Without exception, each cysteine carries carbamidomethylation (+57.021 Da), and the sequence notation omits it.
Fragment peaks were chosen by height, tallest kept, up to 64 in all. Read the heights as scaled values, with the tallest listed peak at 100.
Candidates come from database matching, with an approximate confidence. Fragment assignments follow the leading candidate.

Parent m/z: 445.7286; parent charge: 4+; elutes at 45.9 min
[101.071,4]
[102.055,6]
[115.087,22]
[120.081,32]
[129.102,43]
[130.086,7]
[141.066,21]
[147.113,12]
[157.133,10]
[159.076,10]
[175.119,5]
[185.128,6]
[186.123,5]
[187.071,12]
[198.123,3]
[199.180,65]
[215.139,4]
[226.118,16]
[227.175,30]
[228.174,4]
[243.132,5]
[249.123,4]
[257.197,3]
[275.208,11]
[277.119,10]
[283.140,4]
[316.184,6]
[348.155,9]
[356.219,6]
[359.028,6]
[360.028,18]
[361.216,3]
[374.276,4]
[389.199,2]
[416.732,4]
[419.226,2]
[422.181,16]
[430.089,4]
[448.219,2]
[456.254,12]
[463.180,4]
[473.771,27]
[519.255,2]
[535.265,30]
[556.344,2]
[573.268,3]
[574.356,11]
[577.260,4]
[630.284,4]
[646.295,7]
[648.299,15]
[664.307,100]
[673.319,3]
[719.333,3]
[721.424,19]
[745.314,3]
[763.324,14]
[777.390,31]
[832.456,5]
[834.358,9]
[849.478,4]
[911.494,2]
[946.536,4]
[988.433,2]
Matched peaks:
147.113 y(1) +K
275.208 y(2) +K
374.276 y(3) +V
574.356 y(5) +EA
721.424 y(6) +F
361.216 y(6)²⁺
849.478 y(7) +Q
946.536 y(8) +P
473.771 y(8)²⁺
316.184 y(8)³⁺
187.071 b(2) +AD
519.255 b(5) +GKF
648.299 b(6) +E
719.333 b(7) +A
834.358 b(8) +D
129.102 y(1)-H2O
130.086 y(1)-NH3
257.197 y(2)-H2O
556.344 y(5)-H2O
832.456 y(7)-NH3
416.732 y(7)-NH3²⁺
630.284 b(6)-H2O
159.076 a(2)
348.155 internal-FEA
448.219 internal-DGKF
463.180 internal-FEAD
573.268 internal-PQFEA
101.071 imm(Q)
102.055 imm(E)
120.081 imm(F)
ID: ADGKFEADPQFEAVKK
Reliability: 99%
Mods: none; Chemical formula: C80H122N20O26; Backbone bonds with an ion: 11 of 15; Protein match: Alpha-1,4 glucan phosphorylase (AXG93_4145s1050, A0A176WM91); Protein positions: 840-855; Protein's organism: Marchantia polymorpha; Measured neutral mass: 1778.885 Da; Order not shown by the fragments: A1-D2, G3-F5, E12-A13
Looks chimeric with: ILELSCR (2+, m/z 445.74): y(1) 175.119, b(2) 227.175, b(3) 356.219, y(3) 422.181, y(4) 535.265, y(5) 664.307, y(6) 777.390

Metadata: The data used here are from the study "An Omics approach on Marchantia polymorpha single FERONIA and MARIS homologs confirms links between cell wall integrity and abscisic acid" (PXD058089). Organism of origin: Marchantia polymorpha. Recorded for this sample: run type: fraction series; material: thallus with rhizoids; pooled conditions: Tak-1, Tak-2, Mpfer-1, Mpmri-1; extract: strong cation exchange fractionation; fraction: SCX fraction 7. The digesting enzyme was trypsin. Data were collected with HCD fragmentation on Q Exactive Plus.